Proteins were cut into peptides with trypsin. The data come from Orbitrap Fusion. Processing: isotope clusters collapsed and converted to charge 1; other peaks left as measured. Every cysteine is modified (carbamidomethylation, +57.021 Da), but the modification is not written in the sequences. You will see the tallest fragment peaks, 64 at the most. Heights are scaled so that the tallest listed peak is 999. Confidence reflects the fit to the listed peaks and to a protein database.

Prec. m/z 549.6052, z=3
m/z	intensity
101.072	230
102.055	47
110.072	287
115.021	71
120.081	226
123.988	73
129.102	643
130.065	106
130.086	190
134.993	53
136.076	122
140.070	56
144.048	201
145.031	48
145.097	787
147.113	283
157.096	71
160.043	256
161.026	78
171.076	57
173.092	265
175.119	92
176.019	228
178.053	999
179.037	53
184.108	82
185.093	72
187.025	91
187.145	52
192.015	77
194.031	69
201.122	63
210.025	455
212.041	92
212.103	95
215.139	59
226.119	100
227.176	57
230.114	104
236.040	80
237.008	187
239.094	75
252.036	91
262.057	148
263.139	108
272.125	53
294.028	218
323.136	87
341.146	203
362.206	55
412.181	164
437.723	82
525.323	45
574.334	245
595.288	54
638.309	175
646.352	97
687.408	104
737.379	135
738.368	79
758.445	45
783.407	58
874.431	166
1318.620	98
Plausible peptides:
1. TAGVDESIHVFEGSAK - 99%
Formula: C71H111N19O26
Monoisotopic mass: 1645.7948 Da
Error: -0.6 ppm
Explained intensity: 38%
Bonds covered: 8 of 15
Observed mass: 1645.794 Da
Peak annotations:
147.113,y1
362.206,y4
638.309,y6
737.379,y7
874.431,y8
437.723,y8^2
1318.620,y12
173.092,b2
230.114,b3
129.102,y1-18
130.086,y1-17
201.122,y2-17
212.103,b3-18
145.097,a2
272.125,GVD internal
102.055,imm(E)
110.072,imm(H)
120.081,imm(F)